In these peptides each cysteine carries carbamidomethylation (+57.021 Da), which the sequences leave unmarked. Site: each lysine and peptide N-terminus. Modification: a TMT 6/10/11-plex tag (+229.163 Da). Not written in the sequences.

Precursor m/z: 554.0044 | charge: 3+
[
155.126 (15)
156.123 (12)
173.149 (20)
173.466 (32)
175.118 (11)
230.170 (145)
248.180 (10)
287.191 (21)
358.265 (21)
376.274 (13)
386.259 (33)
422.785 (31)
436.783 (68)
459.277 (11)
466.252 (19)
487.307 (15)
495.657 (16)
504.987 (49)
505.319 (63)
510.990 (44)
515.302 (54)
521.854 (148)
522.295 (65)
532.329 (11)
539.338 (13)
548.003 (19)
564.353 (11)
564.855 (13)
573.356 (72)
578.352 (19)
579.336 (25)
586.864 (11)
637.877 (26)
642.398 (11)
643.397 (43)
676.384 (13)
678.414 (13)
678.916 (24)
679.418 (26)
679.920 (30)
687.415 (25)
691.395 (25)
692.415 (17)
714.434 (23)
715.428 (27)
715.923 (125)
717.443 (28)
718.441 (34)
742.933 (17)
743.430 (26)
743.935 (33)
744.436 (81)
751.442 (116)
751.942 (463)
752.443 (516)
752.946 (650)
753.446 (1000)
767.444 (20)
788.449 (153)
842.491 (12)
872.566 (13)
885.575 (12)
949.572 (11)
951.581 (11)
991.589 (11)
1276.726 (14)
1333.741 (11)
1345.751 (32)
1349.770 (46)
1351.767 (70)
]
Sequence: GVEKPWKE [strong]
Elemental formula: C69[13C]12H129N14[15N]3O19
Calculated monoisotopic mass: 1658.9964 Da
Neutral mass: 1658.991 Da
Ions assigned: 505.32 (y2 +KE), 691.40 (y3 +W), 788.45 (y4 +P), 573.36 (y5 2+ +K), 637.88 (y6 2+ +E), 687.42 (y7 2+ +V), 287.19 (b1 +G), 386.26 (b2 +V), 515.30 (b3 +E), 872.57 (b4 +K), 436.78 (b4 2+), 578.35 (b6 2+ +PW), 564.35 (y5-H2O 2+), 678.41 (y7-H2O 2+), 358.27 (a2), 487.31 (a3), 548.00 (p-H2O 3+), 230.17 (cleaved tag), 564.86 (y5-H2O 2+ 13C)

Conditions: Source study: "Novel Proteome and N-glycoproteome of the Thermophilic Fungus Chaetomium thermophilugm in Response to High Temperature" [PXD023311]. Sample origin: Thermochaetoides thermophila. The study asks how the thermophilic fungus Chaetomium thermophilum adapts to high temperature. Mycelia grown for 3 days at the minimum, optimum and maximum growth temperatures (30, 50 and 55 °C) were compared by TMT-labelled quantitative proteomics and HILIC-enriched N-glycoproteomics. Recorded for this sample: strain: CGMCC 3.17990; material: mycelium; medium: CCM medium; time: 3 days growth; temperature: 30, 50 and 55 °C mixed in one TMT set; fraction: 8. Protease: trypsin. Which instrument and fragmentation? Q Exactive Plus and HCD.